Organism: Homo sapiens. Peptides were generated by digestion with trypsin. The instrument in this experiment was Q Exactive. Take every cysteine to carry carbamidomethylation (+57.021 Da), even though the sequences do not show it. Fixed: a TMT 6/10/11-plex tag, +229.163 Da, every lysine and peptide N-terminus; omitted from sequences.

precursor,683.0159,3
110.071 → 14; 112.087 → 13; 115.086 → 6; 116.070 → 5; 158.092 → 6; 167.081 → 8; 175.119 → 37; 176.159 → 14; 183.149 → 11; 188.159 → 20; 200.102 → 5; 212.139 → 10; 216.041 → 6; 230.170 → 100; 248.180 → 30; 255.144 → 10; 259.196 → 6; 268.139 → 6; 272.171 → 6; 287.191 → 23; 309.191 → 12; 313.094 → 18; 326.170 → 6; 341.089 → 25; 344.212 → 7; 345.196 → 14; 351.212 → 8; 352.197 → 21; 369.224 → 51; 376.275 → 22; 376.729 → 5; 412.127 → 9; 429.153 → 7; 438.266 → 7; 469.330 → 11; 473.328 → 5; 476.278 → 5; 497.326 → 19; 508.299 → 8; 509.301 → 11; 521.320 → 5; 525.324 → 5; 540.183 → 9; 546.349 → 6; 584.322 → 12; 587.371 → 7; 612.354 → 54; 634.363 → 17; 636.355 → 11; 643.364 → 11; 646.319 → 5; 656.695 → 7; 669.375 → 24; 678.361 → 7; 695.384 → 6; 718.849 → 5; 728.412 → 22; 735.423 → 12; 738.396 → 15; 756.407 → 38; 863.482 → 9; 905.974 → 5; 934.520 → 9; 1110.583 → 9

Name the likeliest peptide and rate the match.
  GPLDGSPY[Phospho]AQVQRPPR, probability 0.85
  GPLDGS[Phospho]PYAQVQRPPR, probability 0.15

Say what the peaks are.
112.087 immonium R-17, 158.092 y(1)-17, 175.119 y(1), 200.102 AQ internal, 216.041 immonium Y(ph), 230.170 tag ion, 255.144 y(2)-17, 259.196 a(1), 272.171 y(2), 287.191 b(1), 313.094 PY[Phospho]-28 internal, 326.170 PLD internal, 341.089 PY[Phospho] internal, 351.212 y(3)-18, 352.197 y(3)-17, 369.224 y(3), 376.729 y(6)(2+), 412.127 PY[Phospho]A internal, 469.330 a(3), 476.278 y(8)(2+), 497.326 b(3), 508.299 y(4)-17, 525.324 y(4), 540.183 PY[Phospho]AQ internal, 612.354 b(4), 636.355 y(5)-17, 646.319 y(10)(2+), 669.375 b(5), 728.412 a(6), 735.423 y(6)-17, 738.396 b(6)-18, 756.407 b(6), 863.482 y(7)-17, 934.520 y(8)-17

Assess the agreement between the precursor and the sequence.
Error in ppm: +0.4 (calculated m/z 683.0156).

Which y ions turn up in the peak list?
y1, y2, y3, y4, y6, y8 and y10.